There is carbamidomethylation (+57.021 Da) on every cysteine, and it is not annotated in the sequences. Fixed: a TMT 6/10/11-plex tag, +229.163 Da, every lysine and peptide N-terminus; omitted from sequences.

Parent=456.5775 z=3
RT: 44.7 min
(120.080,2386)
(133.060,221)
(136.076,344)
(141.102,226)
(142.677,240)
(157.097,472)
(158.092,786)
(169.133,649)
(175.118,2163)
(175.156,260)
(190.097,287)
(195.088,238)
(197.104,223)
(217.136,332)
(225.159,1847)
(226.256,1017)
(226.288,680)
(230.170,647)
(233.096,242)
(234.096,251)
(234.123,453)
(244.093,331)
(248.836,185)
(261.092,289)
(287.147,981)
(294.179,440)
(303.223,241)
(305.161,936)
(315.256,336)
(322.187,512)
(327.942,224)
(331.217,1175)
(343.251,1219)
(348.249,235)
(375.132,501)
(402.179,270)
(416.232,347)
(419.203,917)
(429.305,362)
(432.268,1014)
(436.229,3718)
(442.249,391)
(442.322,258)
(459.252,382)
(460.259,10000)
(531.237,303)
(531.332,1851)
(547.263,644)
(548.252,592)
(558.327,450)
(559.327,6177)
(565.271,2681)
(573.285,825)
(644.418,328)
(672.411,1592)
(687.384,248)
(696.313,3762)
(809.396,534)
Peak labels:
- b2, 460.259
- b3, 559.327
- y5, 696.313
- y3, 436.229
- y4, 565.271
- Imm-F, 120.080
- y1, 175.118
- a3, 531.332
- b4, 672.411
- b1, 331.217
- a2, 432.268
- y2-NH3, 305.161
- y3-NH3, 419.203
- y1-NH3, 158.092
- whole tag, 230.170
- y4-H2O, 547.263
- y6, 809.396
- y2, 322.187
- int(MEN), 375.132
- b2-H2O, 442.249
- int(EN), 244.093
- a4, 644.418
- int(ME), 261.092
- int(ME-CO), 233.096
- a1, 303.223
Proposed sequence: TEVLMENFR
Certainty: 99%
Modified residues: only the fixed ones
Chemical formula: C57[13C]4H99N14[15N]O18S
Calculated mass: 1366.7118 Da
Precursor mass error: -0.8 ppm
Share of listed intensity explained: 74%
Bonds covered: 8 of 8
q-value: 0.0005
Protein match: RuvB-like 1 (RUVBL1, Q9Y265)
Order not fixed by the main ion series: none

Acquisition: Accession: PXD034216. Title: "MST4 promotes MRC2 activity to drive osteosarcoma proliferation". The biological material was derived from Homo sapiens. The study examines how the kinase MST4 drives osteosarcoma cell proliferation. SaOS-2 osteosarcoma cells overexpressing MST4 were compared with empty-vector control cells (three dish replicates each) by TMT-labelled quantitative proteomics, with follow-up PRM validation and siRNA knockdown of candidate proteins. Sample details: strain: SaOS-2; material: osteosarcoma cells; tmt mix: MST4 overexpression and empty vector control, three replicates each. For digestion, trypsin was used. Instrument: Orbitrap Fusion, HCD.